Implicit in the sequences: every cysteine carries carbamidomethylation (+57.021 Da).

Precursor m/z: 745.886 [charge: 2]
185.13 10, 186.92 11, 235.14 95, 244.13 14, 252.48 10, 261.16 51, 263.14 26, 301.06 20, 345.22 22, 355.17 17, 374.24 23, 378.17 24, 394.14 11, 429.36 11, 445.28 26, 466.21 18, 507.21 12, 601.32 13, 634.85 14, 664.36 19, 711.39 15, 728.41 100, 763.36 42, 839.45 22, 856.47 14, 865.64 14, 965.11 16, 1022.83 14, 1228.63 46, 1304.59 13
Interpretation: YVDEKQPWALNK
Estimated confidence: 99%
PTMs: none
Formula: C69H103N17O20
Calculated monoisotopic mass: 1489.7565 Da
Explained intensity: 75%
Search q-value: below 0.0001
Species: Aquifex aeolicus
Measured neutral mass: 1489.757 Da
Ion assignments:
| m/z | ion |
|---|---|
| 185.13 | internal AL |
| 235.14 | a2 |
| 244.13 | y2-NH3 |
| 261.16 | y2 |
| 263.14 | b2 |
| 355.17 | internal PWA |
| 374.24 | y3 |
| 378.17 | b3 |
| 445.28 | y4 |
| 507.21 | b4 |
| 664.36 | y11++ |
| 711.39 | y6-NH3 |
| 728.41 | y6 |
| 763.36 | b6 |
| 839.45 | y7-NH3 |
| 856.47 | y7 |
| 1228.63 | y10 |

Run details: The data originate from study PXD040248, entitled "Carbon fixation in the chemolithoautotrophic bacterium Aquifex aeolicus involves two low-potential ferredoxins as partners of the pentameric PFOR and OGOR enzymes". The biological source of the sample is Aquifex aeolicus. Sample conditions: strain: VF5; material: cells; medium: SME mineral medium with H2/CO2 and thiosulfate; time: late exponential phase; extract: soluble fraction. Digestion protease: trypsin. Tandem mass spectra were obtained on Q Exactive by means of HCD fragmentation.